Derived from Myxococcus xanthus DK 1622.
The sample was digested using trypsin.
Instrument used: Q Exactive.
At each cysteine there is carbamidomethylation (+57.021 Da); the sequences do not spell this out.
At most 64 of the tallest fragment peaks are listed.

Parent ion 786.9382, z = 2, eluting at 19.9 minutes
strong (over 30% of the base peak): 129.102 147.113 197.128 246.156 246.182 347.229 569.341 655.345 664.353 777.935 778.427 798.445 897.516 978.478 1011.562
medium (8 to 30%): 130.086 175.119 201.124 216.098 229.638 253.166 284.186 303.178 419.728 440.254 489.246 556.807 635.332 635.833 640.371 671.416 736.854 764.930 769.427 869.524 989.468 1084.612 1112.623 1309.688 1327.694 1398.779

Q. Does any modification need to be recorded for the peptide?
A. Negative.

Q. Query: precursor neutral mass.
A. 1571.862 Da. Working: subtract the proton mass 1.00728 from the m/z, then multiply by 2.

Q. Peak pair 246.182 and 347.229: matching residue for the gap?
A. The gap equals 101.047 and corresponds to threonine (T), which has a residue mass of 101.048.

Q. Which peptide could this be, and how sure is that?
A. {"IRGLEAGTVNTNTVK": "confident"}

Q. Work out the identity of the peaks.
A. 129.10 [y1-H2O], 130.09 [y1-NH3], 147.11 [y1], 201.12 [int(TV)], 216.10 [int(NT)], 246.18 [y2], 253.17 [b2-NH3], 347.23 [y3], 440.25 [b9-H2O^2], 556.81 [b11^2], 569.34 [b5], 655.35 [b13-H2O^2], 664.35 [b13^2], 777.94 [precursor-H2O^2], 778.43 [precursor-NH3^2], 798.45 [b8], 869.52 [a9], 897.52 [b9], 1011.56 [b10], 1309.69 [b13-H2O], 1327.69 [b13]

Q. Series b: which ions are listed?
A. b5, b8, b9, b10, b11 and b13.